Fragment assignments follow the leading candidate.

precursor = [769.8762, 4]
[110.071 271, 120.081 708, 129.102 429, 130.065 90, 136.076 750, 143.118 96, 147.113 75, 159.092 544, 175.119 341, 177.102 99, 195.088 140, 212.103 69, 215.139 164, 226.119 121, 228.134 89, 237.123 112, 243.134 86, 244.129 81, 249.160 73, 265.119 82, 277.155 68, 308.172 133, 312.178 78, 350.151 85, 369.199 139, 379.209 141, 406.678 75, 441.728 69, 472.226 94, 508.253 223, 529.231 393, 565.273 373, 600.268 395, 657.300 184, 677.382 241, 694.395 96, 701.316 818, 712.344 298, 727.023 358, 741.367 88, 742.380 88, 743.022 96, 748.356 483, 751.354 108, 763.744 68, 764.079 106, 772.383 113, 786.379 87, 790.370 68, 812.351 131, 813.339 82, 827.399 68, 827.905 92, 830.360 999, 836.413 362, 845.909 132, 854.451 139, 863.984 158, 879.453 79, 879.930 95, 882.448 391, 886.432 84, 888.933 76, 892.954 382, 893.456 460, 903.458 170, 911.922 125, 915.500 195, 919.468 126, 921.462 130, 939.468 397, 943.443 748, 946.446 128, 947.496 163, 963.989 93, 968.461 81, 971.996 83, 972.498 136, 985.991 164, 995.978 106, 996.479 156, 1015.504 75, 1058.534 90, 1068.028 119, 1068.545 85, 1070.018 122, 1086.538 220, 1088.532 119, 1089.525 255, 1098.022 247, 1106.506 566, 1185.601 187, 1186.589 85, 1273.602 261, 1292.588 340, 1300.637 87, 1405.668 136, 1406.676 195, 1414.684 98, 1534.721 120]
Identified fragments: y1 +R at 175.119 | y2 +H at 312.178 | y3 +G at 369.199 | y4 +C(+57.02) at 529.231 | y4(2+) at 265.119 | y5 +A at 600.268 | y6 +T at 701.316 | y7 +E at 830.360 | y8 +L at 943.443 | y8(2+) at 472.226 | y9 +Y at 1106.506 | y10 +W at 1292.588 | y11 +I at 1405.668 | y12 +E at 1534.721 | y14(2+) +NK at 888.933 | y15(2+) +D at 946.446 | y16(2+) +V at 995.978 | y18(2+) +GF at 1098.022 | b2 +HG at 195.088 | b3 +I at 308.172 | b4 +A at 379.209 | b5 +E at 508.253 | b6 +G at 565.273 | b7 +F at 712.344 | b9 +GI at 882.448 | b9(2+) at 441.728 | b10 +G at 939.468 | b11 +F at 1086.538 | b12 +V at 1185.601 | b13 +D at 1300.637 | b14 +N at 1414.684 | b16(2+) +KE at 836.413 | b17(2+) +I at 892.954 | b18(2+) +W at 985.991 | y7-H2O at 812.351 | y7-NH3 at 813.339 | y7-H2O(2+) at 406.678 | y14-H2O(2+) at 879.930 | b8-H2O at 751.354 | b10-H2O at 921.462 | b16-H2O(2+) at 827.399 | b16-NH3(2+) at 827.905 | a9 at 854.451 | int(EI-CO) at 215.139 | int(GIG) at 228.134 | int(EI) at 243.134 | int(YL-CO) at 249.160 | int(YL) at 277.155 | int(WY) at 350.151 | imm. H at 110.071 | imm. F at 120.081 | imm. Y at 136.076 | imm. W at 159.092 | b17(2+) isotope at 893.456 | y16(2+) isotope at 996.479 | y11 isotope at 1406.676
Peptide: HGIAEGFGIGFVDNKEIWYLETAC(+57.02)GHR
Conf.: 99%
Not ruled out: none
Mods: carbamidomethylation on C24
Monoisotopic mass: 3075.4661 Da
Error: +3.1 ppm
Intensity explained: 70%
Bonds covered: 24 of 26
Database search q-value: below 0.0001
Precursor neutral mass: 3075.476 Da

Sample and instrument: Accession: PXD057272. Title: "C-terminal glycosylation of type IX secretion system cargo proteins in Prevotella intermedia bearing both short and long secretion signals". The analysed material came from Prevotella intermedia ATCC 25611 = DSM 20706. Cleaved with trypsin. Recorded on Orbitrap Fusion Lumos.